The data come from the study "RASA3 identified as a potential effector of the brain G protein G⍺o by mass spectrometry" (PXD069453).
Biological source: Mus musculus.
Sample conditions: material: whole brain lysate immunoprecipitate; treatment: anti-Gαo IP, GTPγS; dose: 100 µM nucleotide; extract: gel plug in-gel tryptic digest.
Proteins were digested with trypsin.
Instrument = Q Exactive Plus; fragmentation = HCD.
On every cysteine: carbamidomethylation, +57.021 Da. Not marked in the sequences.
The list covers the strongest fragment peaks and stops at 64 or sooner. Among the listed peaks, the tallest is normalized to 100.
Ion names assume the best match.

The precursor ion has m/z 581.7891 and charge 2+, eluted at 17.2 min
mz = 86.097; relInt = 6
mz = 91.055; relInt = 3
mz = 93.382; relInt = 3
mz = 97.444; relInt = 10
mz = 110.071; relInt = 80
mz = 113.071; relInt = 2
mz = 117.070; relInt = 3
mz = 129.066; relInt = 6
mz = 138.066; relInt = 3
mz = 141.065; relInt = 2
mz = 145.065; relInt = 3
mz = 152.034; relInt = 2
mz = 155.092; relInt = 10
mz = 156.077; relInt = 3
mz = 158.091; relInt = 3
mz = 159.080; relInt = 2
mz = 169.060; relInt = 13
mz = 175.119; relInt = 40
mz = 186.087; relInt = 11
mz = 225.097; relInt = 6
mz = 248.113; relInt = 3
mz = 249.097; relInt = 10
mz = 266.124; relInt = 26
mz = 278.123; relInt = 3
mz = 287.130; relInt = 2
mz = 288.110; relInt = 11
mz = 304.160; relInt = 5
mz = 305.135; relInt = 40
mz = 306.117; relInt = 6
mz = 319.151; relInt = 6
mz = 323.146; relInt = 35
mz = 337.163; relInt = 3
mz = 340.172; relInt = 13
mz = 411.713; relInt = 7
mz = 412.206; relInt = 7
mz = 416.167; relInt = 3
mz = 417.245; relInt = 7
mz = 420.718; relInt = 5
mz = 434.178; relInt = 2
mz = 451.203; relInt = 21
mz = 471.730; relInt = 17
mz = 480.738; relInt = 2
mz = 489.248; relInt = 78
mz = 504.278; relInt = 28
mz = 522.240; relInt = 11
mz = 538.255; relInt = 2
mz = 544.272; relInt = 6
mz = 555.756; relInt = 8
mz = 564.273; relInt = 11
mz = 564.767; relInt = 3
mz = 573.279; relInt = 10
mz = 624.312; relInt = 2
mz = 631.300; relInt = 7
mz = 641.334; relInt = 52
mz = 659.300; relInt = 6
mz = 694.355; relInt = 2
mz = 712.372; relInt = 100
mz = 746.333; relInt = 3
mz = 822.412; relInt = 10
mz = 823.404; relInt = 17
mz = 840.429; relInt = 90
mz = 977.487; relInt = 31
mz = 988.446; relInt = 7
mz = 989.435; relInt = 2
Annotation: [(86.097, "immonium L/I"), (110.071, "immonium H"), (158.091, "a(2)"), (169.060, "b(2)-NH3"), (175.119, "y(1)"), (186.087, "b(2)"), (225.097, "internal-HS"), (266.124, "internal-QH"), (304.160, "y(2)"), (305.135, "b(3)-H2O"), (306.117, "b(3)-NH3"), (323.146, "b(3)"), (337.163, "internal-HQA"), (411.713, "y(7)-H2O^2"), (412.206, "y(7)-NH3^2"), (417.245, "y(3)"), (420.718, "y(7)^2"), (434.178, "b(4)-NH3"), (451.203, "b(4)"), (480.738, "y(8)-NH3^2"), (489.248, "y(8)^2"), (504.278, "y(4)"), (522.240, "b(5)"), (544.272, "y(9)-H2O^2"), (573.279, "p-NH3^2"), (624.312, "y(5)-NH3"), (631.300, "a(6)"), (641.334, "y(5)"), (659.300, "b(6)"), (694.355, "y(6)-H2O"), (712.372, "y(6)"), (746.333, "b(7)"), (822.412, "y(7)-H2O"), (823.404, "y(7)-NH3"), (840.429, "y(7)"), (977.487, "y(8)")]
Candidates, best first:
1. GQHQAHSLER (very high, 99%)
PTMs: none
Chemical formula: C47H75N19O16
Calculated mass: 1161.5639 Da
Precursor error: -0.2 ppm
Matched intensity: 84%
Bond coverage: 8 of 9
From protein: Myelin proteolipid protein (Plp1, P60202)
Position in protein: 128-137
Organism: Mus musculus
Order not shown by the fragments: G1-Q2